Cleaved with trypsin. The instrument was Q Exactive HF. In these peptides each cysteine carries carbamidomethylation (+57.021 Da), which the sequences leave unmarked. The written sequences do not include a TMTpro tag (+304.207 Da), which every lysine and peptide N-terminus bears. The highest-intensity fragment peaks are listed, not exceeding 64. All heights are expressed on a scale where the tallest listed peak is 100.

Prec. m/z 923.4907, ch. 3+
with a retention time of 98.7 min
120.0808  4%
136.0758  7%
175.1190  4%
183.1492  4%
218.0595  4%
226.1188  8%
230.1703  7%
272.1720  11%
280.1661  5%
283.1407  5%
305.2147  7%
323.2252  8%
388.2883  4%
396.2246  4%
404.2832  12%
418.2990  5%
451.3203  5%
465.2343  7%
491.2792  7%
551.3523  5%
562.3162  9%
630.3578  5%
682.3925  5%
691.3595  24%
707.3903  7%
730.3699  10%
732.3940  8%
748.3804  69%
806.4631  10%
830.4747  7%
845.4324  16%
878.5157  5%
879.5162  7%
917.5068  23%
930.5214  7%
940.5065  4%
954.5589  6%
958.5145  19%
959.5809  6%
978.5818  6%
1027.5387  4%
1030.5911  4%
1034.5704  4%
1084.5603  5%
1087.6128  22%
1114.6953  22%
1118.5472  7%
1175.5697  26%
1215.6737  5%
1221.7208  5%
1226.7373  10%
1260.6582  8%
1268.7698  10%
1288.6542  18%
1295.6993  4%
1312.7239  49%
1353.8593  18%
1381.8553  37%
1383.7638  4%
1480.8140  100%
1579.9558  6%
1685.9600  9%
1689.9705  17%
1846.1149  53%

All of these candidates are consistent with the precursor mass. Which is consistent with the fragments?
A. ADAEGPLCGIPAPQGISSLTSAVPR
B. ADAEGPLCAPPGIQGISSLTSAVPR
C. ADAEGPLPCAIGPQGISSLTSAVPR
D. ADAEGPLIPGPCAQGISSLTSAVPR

Select A (ADAEGPLCGIPAPQGISSLTSAVPR).

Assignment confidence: 0.99
Explained peaks: 175.1190 is y_1 | 218.0595 is CG internal | 226.1188 is PQ internal | 272.1720 is y_2 | 283.1407 is PQG internal | 305.2147 is whole tag | 396.2246 is PQGI internal | 491.2792 is b_2 | 562.3162 is b_3 | 630.3578 is y_6 | 691.3595 is b_4 | 730.3699 is b_5-H2O | 732.3940 is y_15-NH3²⁺ | 748.3804 is b_5 | 830.4747 is y_8 | 845.4324 is b_6 | 917.5068 is y_9 | 930.5214 is a_7 | 940.5065 is b_7-H2O | 958.5145 is b_7 | 1030.5911 is y_10 | 1087.6128 is y_11 | 1118.5472 is b_8 | 1175.5697 is b_9 | 1215.6737 is y_12 | 1260.6582 is a_10 | 1288.6542 is b_10 | 1295.6993 is y_13-NH3 | 1312.7239 is y_13 | 1383.7638 is y_14 | 1480.8140 is y_15